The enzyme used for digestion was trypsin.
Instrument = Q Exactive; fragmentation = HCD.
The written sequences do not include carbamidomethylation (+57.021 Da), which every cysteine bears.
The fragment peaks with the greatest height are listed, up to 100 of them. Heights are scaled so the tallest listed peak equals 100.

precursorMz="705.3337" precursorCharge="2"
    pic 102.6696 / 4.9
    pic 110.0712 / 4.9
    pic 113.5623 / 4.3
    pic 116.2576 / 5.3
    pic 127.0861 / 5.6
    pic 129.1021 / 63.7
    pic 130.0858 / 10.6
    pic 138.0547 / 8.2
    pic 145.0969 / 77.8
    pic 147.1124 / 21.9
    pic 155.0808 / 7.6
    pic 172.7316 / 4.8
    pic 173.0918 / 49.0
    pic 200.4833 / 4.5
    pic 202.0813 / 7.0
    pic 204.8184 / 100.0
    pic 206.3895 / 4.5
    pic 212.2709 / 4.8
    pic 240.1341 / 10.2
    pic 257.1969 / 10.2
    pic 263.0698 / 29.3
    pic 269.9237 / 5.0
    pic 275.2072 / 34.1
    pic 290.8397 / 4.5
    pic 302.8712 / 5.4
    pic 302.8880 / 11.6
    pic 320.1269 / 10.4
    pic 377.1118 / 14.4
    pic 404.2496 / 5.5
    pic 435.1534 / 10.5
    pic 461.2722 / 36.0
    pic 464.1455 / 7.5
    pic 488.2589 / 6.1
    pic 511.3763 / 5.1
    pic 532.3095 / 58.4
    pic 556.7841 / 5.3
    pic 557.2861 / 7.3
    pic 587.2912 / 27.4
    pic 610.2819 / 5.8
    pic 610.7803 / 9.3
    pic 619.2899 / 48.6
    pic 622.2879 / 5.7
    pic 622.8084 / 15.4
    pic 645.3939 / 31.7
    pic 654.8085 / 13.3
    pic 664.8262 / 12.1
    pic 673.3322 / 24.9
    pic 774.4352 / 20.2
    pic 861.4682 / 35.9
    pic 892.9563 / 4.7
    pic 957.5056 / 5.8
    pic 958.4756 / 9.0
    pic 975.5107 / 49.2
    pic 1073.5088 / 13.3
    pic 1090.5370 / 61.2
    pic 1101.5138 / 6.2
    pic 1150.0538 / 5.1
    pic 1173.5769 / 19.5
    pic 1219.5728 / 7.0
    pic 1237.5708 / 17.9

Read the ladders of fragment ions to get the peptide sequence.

Neutral mass 1408.653 Da (precursor m/z 705.3337, 2+).

y series, C-terminal residue first, counted from water plus a proton (19.018):
y1 147.1124: +128.0946 = K
y2 275.2072: +128.0948 = K
y3 404.2496: +129.0424 = E
y4 461.2722: +57.0226 = G
y5 532.3095: +71.0373 = A
y6 645.3939: +113.0844 = L/I
y7 774.4352: +129.0413 = E
y8 861.4682: +87.0330 = S
y9 975.5107: +114.0425 = N
y10 1090.5370: +115.0263 = D
y11 1237.5708: +147.0338 = M(+15.99)
Subtract the last y ion from the whole peptide (MH+): 172.09 = a mass that would fit A + T

Beginning at a proton (1.007), read the b ions from the N-terminus:
b2 173.0918: +172.0845 = a mass that would fit A + T
b3 320.1269: +147.0351 = M(+15.99)
b4 435.1534: +115.0265 = D

Reading, N- to C-terminus: <gap 172.0845>M(ox)DNSELAGEKK (unresolved stretches are given as masses). L is written for L/I.

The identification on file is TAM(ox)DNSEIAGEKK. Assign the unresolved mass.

172.0845 = TA (calculated 172.085)
The whole peptide comes to 1408.650 Da, against 1408.653 measured.

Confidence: firm
Ions assigned:
ion	m/z
y1-H2O	129.10
y1-NH3	130.09
a2	145.10
y1	147.11
b2-H2O	155.08
b2	173.09
internal-NS	202.08
y2-H2O	257.20
internal-M(ox)D	263.07
y2	275.21
b3	320.13
internal-M(ox)DN	377.11
y3	404.25
b4	435.15
y4	461.27
internal-M(ox)DNS	464.15
y9++	488.26
y5	532.31
y11-CH4SO++	587.29
y11-H2O++	610.28
y11-NH3++	610.78
y11++	619.29
y12-CH4SO++	622.81
y6	645.39
y12++	654.81
p-CH4SO++	673.33
y7	774.44
y8	861.47
y9-H2O	957.51
y9-NH3	958.48
y9	975.51
y10-NH3	1073.51
y10	1090.54
y11-CH4SO	1173.58
y11-H2O	1219.57
y11	1237.57